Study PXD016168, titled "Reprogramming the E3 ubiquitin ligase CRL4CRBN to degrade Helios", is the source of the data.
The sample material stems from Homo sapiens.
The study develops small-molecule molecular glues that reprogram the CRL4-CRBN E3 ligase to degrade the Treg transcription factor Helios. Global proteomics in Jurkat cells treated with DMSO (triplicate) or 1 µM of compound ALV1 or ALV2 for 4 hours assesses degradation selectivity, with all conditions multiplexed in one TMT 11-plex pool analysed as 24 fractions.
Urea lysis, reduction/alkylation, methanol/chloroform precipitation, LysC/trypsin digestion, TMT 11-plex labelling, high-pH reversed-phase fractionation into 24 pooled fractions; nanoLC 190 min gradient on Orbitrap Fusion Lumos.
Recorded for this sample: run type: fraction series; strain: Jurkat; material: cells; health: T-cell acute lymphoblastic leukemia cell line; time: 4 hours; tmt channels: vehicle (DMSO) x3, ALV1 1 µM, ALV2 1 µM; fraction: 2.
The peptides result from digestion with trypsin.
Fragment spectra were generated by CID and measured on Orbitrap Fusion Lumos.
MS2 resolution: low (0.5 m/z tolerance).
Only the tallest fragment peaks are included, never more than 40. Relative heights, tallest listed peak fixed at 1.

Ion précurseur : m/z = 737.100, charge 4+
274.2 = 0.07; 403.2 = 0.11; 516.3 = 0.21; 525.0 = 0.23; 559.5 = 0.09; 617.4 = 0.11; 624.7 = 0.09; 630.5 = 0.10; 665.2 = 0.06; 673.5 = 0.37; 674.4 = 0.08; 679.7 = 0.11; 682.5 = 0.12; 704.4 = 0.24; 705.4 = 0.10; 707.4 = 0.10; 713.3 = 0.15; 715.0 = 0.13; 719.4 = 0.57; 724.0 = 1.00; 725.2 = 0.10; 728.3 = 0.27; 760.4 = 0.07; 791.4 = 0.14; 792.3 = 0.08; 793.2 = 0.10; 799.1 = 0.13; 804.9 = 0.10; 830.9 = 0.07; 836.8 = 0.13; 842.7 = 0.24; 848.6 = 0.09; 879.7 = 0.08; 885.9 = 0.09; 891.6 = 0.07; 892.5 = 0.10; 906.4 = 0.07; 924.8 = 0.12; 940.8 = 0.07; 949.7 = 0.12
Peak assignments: 274.2 y2 +VR; 403.2 y3 +E; 516.3 y4 +L; 617.4 y5 +T; 704.4 y6 +S; 791.4 y7 +S; 892.5 y8 +T; 713.3 y13 2+; 906.4 y17 2+; 949.7 y18 2+ +S; 673.5 b4; 760.4 b5 +S; 674.4 b4 isotope; 705.4 y6 isotope; 792.3 y7 isotope
Hits:
* [+229.1629]-NETVSSNSSNNTGNSTTETSSTLEVR: 0.99
Protein: Spermatid perinuclear RNA-binding protein (STRBP, Q96SI9) | Position in protein: 476-501 | Organism: Homo sapiens | Observed mass: 2944.371 Da